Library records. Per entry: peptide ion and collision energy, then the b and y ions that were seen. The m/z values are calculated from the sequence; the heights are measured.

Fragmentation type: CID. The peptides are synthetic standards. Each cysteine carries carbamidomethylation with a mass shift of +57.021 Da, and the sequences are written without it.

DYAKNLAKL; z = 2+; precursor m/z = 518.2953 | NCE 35
260.197 28 y2
279.098 31 b2
331.234 8 y3
343.732 3 y6 2+
350.135 10 b3
353.182 2 b6 2+
379.250 27 y7 2+
388.701 2 b7 2+
444.318 14 y4
452.748 35 b8 2+
460.782 100 y8 2+
478.230 5 b4
558.361 24 y5
592.273 4 b5
686.456 28 y6
705.357 13 b6
757.493 52 y7
776.394 90 b7
904.489 12 b8
920.556 1 y8

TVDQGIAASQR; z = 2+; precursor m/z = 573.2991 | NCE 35
175.119 2 y1
201.123 13 b2
303.178 7 y2
316.150 8 b3
323.188 1 y6 2+
390.210 45 y3
415.728 3 y8 2+
444.209 10 b4
461.247 40 y4
473.241 45 y9 2+
501.230 6 b5
522.775 2 y10 2+
532.284 100 y5
614.314 23 b6
645.368 16 y6
685.352 13 b7
702.389 49 y7
756.389 16 b8
830.448 16 y8
843.421 3 b9
945.475 71 y9
971.479 3 b10
1044.543 1 y10

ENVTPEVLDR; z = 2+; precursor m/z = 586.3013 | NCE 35
175.119 1 y1
244.093 4 b2
290.146 3 y2
316.174 1 y5 2+
343.161 5 b3
364.701 6 y6 2+
403.230 11 y3
415.224 6 y7 2+
444.209 9 b4
464.759 1 y8 2+
502.298 4 y4
521.780 1 y9 2+
541.262 1 b5
631.341 2 y5
670.304 1 b6
728.394 100 y6
769.373 1 b7
829.441 28 y7
882.457 1 b8
928.510 7 y8
997.484 1 b9
1042.553 1 y9

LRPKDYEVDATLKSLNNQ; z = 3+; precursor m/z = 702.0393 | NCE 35
248.174 1 b4 2+
261.119 6 y2
270.192 13 b2
367.245 1 b3
375.162 8 y3
387.219 1 b6 2+
408.732 1 y7 2+
451.740 6 b7 2+
459.256 1 y8 2+
488.246 5 y4
495.340 3 b4
501.274 24 b8 2+
552.288 12 y10 2+
558.788 32 b9 2+
575.278 12 y5
594.306 31 b10 2+
601.822 2 y11 2+
610.367 16 b5
644.830 33 b11 2+
666.344 6 y12 2+
701.372 1 b12 2+
747.875 5 y13 2+
765.420 37 b13 2+
773.430 2 b6
805.389 2 y14 2+
808.936 9 b14 2+
816.457 21 y7
865.478 65 b15 2+
869.436 2 y15 2+
902.473 8 b7
917.505 21 y8
922.499 75 b16 2+
979.521 100 b17 2+
988.542 16 y9
1001.541 4 b8
1103.569 16 y10
1116.568 3 b9
1187.605 1 b10
1202.638 3 y11
1288.653 1 b11
1331.680 1 y12
1401.737 1 b12

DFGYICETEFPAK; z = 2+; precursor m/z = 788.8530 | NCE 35
263.103 7 b2
315.203 27 y3
320.124 16 b3
411.206 1 y7 2+
462.271 27 y4
483.187 26 b4
491.221 1 y8 2+
547.763 5 y9 2+
591.314 9 y5
596.271 27 b5
629.295 4 y10 2+
657.805 16 y11 2+
692.361 15 y6
731.340 3 y12 2+
756.302 7 b6
821.404 16 y7
885.345 7 b7
981.435 100 y8
986.392 6 b8
1094.519 76 y9
1115.435 18 b9
1257.582 6 y10
1262.503 32 b10
1314.604 14 y11
1359.556 1 b11
1430.593 5 b12
1461.672 1 y12

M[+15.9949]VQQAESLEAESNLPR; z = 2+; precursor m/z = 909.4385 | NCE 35
247.111 1 b2
272.172 24 y2
375.170 8 b3
385.256 15 y3
458.230 2 y8 2+
499.299 16 y4
503.228 9 b4
558.288 1 y10 2+
574.265 21 b5
586.331 95 y5
658.328 3 y12 2+
703.308 25 b6
715.373 46 y6
786.387 100 y14 2+
786.410 100 y7
790.340 8 b7
835.921 3 y15 2+
903.424 1 b8
915.453 36 y8
1028.537 23 y9
1032.467 40 b9
1103.504 27 b10
1115.569 62 y10
1232.546 47 b11
1244.612 49 y11
1315.649 33 y12
1319.578 10 b12
1433.621 13 b13
1443.707 17 y13
1546.705 67 b14
1571.766 7 y14
1643.758 2 b15

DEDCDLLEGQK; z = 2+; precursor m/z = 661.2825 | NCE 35
245.077 21 b2
275.171 3 y2
332.193 55 y3
360.104 16 b3
401.719 1 y7 2+
461.235 100 y4
481.734 1 y8 2+
520.134 14 b4
539.248 40 y9 2+
574.320 65 y5
603.769 3 y10 2+
635.161 31 b5
687.404 33 y6
748.245 38 b6
802.430 48 y7
861.329 63 b7
962.461 43 y8
990.372 62 b8
1047.394 7 b9
1077.488 86 y9
1175.452 28 b10

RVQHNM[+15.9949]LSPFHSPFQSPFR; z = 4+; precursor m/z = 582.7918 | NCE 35
175.119 2 y1
210.124 1 y3 2+
256.177 1 b2
261.151 6 b4 2+
261.462 6 b6 3+
299.157 2 b7 3+
318.172 19 b5 2+
322.187 4 y2
328.168 1 b8 3+
360.519 4 b9 3+
368.186 2 y9 3+
384.235 7 b3
391.690 33 b6 2+
417.209 7 y10 3+
419.240 8 y3
439.730 45 y7 2+
448.232 19 b7 2+
449.560 11 y11 3+
455.228 37 b11 3+
478.570 19 y12 3+
483.246 36 y8 2+
484.238 100 b12 3+
491.748 21 b8 2+
506.272 20 y4
516.265 22 y13 3+
521.294 38 b4
540.274 10 b9 2+
551.775 17 y9 2+
565.277 86 y14 3+
603.291 13 y15 3+
608.298 8 b15 3+
613.809 25 b10 2+
625.309 11 y10 2+
634.331 27 y5
635.337 14 b5
637.309 9 b16 3+
648.977 6 y16 3+
669.660 11 b17 3+
673.836 17 y11 2+
682.338 22 b11 2+
691.664 10 y17 3+
717.352 30 y12 2+
718.683 13 b18 3+
724.686 7 y18 3+
725.854 33 b12 2+
773.894 14 y13 2+
774.380 14 b13 2+
781.399 11 y6
782.373 6 b6
847.411 8 y14 2+
847.915 8 b14 2+
878.452 58 y7
895.457 6 b7
904.433 4 y15 2+
911.944 1 b15 2+
955.460 2 b16 2+
965.484 19 y8
982.489 4 b8
1086.526 1 y18 2+
1102.543 1 y9
1226.610 3 b10

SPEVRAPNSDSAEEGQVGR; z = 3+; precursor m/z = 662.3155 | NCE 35
185.092 1 b2
230.137 1 y4 2+
232.140 17 y2
285.156 1 b5 2+
314.135 9 b3
320.674 1 b6 2+
323.169 1 y6 2+
331.209 17 y3
369.201 2 b7 2+
387.691 4 y7 2+
413.203 7 b4
423.209 4 y8 2+
426.222 8 b8 2+
459.267 13 y4
466.725 4 y9 2+
469.738 8 b9 2+
516.289 100 y5
524.239 4 y10 2+
527.252 28 b10 2+
567.755 5 y11 2+
569.304 19 b5
570.768 40 b11 2+
606.286 61 b12 2+
640.341 32 b6
645.331 98 y6
670.807 19 b13 2+
673.303 11 y13 2+
708.821 14 y14 2+
735.329 95 b14 2+
737.394 5 b7
763.840 13 b15 2+
774.374 90 y7
786.872 32 y15 2+
827.869 46 b16 2+
836.406 36 y16 2+
845.411 30 y8
851.437 13 b8
877.403 45 b17 2+
900.927 50 y17 2+
905.914 11 b18 2+
932.443 26 y9
938.469 6 b9
949.454 1 y18 2+
1047.470 5 y10
1053.496 10 b10
1134.502 2 y11
1140.528 8 b11
1211.565 9 b12
1248.545 1 y12
1340.608 2 b13
1345.598 1 y13
1526.672 1 b15

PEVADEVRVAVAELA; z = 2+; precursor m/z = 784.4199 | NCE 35
227.103 1 b2
326.171 3 b3
332.182 1 y3
397.208 2 b4
403.219 3 y4
448.727 1 b8 2+
498.261 2 b9 2+
502.287 3 y5
512.235 5 b5
533.780 7 b10 2+
573.324 1 y6
583.314 13 b11 2+
586.320 1 y11 2+
618.833 15 b12 2+
641.278 3 b6
671.372 1 y13 2+
672.393 1 y7
683.354 100 b13 2+
735.894 1 y14 2+
739.896 65 b14 2+
740.346 65 b7
828.494 6 y8
896.447 7 b8
927.562 4 y9
995.516 8 b9
1056.605 4 y10
1066.553 20 b10
1165.621 30 b11
1171.632 3 y11
1236.658 11 b12
1242.669 4 y12
1341.737 3 y13
1365.701 6 b13
1470.780 1 y14
1478.785 1 b14

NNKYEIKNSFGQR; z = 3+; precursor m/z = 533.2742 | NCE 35
152.092 1 y2 2+
175.119 2 y1
179.098 1 b3 2+
229.093 6 b2
254.137 1 y4 2+
297.653 1 y5 2+
303.178 1 y2
325.151 1 b5 2+
354.675 4 y6 2+
357.188 3 b3
360.199 21 y3
445.740 5 b7 2+
475.264 100 y8 2+
502.762 8 b8 2+
507.267 28 y4
520.251 5 b4
539.786 4 y9 2+
546.278 2 b9 2+
594.299 38 y5
619.812 1 b10 2+
621.317 54 y10 2+
648.323 5 b11 2+
649.294 31 b5
685.365 31 y11 2+
708.342 80 y6
712.352 1 b12 2+
742.386 5 y12 2+
762.378 22 b6
836.437 5 y7
890.473 8 b7
949.521 1 y8
1004.516 1 b8
1078.564 1 y9
1091.548 1 b9
1241.627 1 y10
1295.638 1 b11

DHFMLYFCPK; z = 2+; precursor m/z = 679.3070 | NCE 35
244.166 10 y2
253.093 14 b2
322.647 1 b5 2+
400.162 22 b3
404.178 22 b6 2+
404.196 22 y3
414.210 2 y6 2+
477.713 1 b7 2+
479.730 2 y7 2+
531.202 24 b4
551.265 35 y4
553.264 4 y8 2+
557.728 1 b8 2+
606.254 4 b9 2+
621.794 46 y9 2+
644.286 37 b5
714.328 74 y5
807.349 22 b6
827.412 67 y6
954.418 18 b7
958.453 90 y7
1105.521 100 y8
1114.448 15 b8
1211.501 2 b9
1242.580 1 y9